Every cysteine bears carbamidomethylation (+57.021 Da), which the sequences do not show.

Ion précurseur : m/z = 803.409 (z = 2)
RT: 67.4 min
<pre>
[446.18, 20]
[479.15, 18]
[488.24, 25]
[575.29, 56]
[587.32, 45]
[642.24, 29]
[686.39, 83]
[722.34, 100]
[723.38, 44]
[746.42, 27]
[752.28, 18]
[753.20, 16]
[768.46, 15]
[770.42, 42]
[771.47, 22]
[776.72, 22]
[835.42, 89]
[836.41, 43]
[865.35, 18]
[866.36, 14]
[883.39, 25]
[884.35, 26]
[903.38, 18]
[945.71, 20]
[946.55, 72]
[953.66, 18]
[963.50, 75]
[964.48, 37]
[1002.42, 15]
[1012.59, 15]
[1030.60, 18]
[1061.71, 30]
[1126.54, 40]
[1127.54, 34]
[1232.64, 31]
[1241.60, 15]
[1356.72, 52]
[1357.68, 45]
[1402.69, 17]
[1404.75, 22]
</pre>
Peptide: NSGDGNDFIVVELVK
Assignment confidence: firm
Elemental formula: C70H112N18O25 | Share of listed intensity explained: 29% | Cleavages seen: 8 of 14 | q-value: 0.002 | Neutral mass: 1604.803 Da | Termini: one end was not made by the enzyme | Residues the ladder does not order: G3-D4, G5-N6, F8-I9, E12-K15
Peak annotations: y4 (488.24), y5 (587.32), b7-H2O (642.24), y6 (686.39), y14(2+) (746.42), b9-NH3 (903.38), y8 (946.55), b10-NH3 (1002.42), y9 (1061.71), y11 (1232.64), y13 (1404.75)

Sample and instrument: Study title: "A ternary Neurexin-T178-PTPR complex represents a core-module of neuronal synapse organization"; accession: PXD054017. Species listed for the study: Mus musculus and Rattus norvegicus. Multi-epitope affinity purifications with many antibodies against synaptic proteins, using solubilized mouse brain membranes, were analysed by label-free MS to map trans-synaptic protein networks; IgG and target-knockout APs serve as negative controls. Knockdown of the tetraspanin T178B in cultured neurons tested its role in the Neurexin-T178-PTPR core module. Sample details: material: brain membrane fraction; treatment: affinity purification with anti-NRX1-3; method: Orbitrap Elite, CID top10. Digestion was done with trypsin. Fragment masses are of low resolution, good to about 0.5 m/z.